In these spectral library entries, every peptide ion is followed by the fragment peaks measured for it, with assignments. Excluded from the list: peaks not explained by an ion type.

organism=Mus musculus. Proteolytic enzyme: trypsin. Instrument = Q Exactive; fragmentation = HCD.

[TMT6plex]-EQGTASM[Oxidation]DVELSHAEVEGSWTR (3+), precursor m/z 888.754
110.072 99 imm H
175.119 30 y(1)
230.170 100 tag ion
331.218 15 a(1)
350.102 22 internal SM[Oxidation]D
359.213 26 b(1)
487.272 27 b(2)
586.278 18 y(10)++
606.300 58 y(5)
645.340 42 b(4)
716.378 67 b(5)
735.342 26 y(6)
803.410 29 b(6)
834.411 41 y(7)
963.453 52 y(8)
1001.474 60 b(8)-CH4SO
1034.491 74 y(9)
1065.474 17 b(8)
1171.550 22 y(10)
1229.586 23 b(10)-CH4SO
1258.583 27 y(11)
Estimated probability: 0.99

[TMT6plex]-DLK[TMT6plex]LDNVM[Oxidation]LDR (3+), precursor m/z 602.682
112.087 8 imm R-NH3
158.093 14 y(1)-NH3
175.119 100 y(1)
230.171 57 tag ion
273.119 7 y(2)-NH3
345.198 30 b(1)
408.274 13 b(3)++
458.282 10 b(2)
464.816 9 b(4)++
486.267 9 y(4)-CH4SO
522.330 73 b(5)++
579.351 52 b(6)++
581.346 75 precursor-CH4SO+++
628.885 20 b(7)++
Estimated probability: 0.99

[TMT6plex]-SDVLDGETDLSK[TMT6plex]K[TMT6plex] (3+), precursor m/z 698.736
230.170 100 tag ion
289.208 6 a(1)
317.203 11 b(1)
376.276 32 y(1)
410.787 9 y(3)++
432.230 70 b(2)
467.329 64 y(4)++
531.299 25 b(3)
575.368 10 y(6)++
644.381 14 b(4)
668.398 22 y(8)++
759.409 47 b(5)
820.568 7 y(3)
945.471 7 b(7)
1161.549 11 b(9)
Estimated probability: 0.99

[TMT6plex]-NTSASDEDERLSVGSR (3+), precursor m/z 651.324
102.056 16 imm E
112.088 13 imm R-NH3
158.093 25 y(1)-NH3
175.119 44 y(1)
230.171 79 tag ion
319.172 18 y(3)
344.214 13 b(1)
387.734 30 y(7)++
443.250 15 y(8)-H2O++
452.255 100 y(8)++
505.274 30 y(5)
532.293 18 b(3)
574.290 13 y(10)++
603.332 14 b(4)
618.357 25 y(6)
805.390 34 b(6)
1049.457 19 b(8)
Estimated probability: 0.99